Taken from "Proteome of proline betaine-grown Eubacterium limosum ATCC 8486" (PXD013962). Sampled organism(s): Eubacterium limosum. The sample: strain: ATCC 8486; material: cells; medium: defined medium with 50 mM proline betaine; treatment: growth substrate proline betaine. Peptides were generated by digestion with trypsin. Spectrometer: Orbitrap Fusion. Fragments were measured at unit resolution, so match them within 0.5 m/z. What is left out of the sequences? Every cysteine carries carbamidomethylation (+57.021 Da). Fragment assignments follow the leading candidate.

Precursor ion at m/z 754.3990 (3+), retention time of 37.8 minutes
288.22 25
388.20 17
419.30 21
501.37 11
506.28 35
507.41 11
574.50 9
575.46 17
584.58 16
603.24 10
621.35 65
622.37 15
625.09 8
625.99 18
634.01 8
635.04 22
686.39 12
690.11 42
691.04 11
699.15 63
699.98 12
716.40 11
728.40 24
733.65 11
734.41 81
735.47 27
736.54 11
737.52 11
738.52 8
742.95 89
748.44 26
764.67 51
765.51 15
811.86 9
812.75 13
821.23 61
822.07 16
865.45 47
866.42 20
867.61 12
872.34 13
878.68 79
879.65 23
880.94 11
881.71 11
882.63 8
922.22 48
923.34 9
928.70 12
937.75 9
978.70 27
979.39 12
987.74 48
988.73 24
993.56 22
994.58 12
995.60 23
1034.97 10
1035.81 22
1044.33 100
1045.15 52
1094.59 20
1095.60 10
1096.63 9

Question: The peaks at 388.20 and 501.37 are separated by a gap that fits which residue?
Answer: Taking the difference yields 113.17, in agreement with leucine or isoleucine (L/I), residue mass 113.08.

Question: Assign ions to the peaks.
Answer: 288.22 [y2], 388.20 [b3], 419.30 [y3], 501.37 [b4], 506.28 [y4], 507.41 [y4 M+1], 575.46 [b11-H2O 2+], 584.58 [b11 2+], 621.35 [y5], 622.37 [y5 M+1], 634.01 [y11 2+], 635.04 [b12 2+], 686.39 [b6], 690.11 [b13-H2O 2+ or y12 2+], 699.15 [b13 2+], 716.40 [y6-H2O], 734.41 [y6], 735.47 [y6 M+1], 748.44 [parent-H2O 3+], 764.67 [b14 2+], 821.23 [b15 2+], 865.45 [y7], 866.42 [y7 M+1], 878.68 [b16 2+], 880.94 [y16 2+], 922.22 [b17 2+], 937.75 [y17 2+], 987.74 [b18 2+], 993.56 [y8], 994.58 [y8 M+1], 995.60 [b9], 1044.33 [b19 2+], 1094.59 [y9], 1095.60 [y9 M+1]

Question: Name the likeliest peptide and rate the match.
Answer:
  CNLLGKPVITATQMLDSMIR [0.99]

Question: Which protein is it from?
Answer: Pyruvate kinase (B2M23_14070, A0AAC9QVP6), residues 265 to 284.

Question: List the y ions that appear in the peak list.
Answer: y2, y3, y4, y5, y6, y7, y8, y9, y11, y16 and y17.

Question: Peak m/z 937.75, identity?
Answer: m/z 937.75 is labelled y17 2+, which refers to the last 17 residues (LGKPVITATQMLDSMIR), charge 2+.

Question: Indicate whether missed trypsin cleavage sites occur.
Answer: Zero.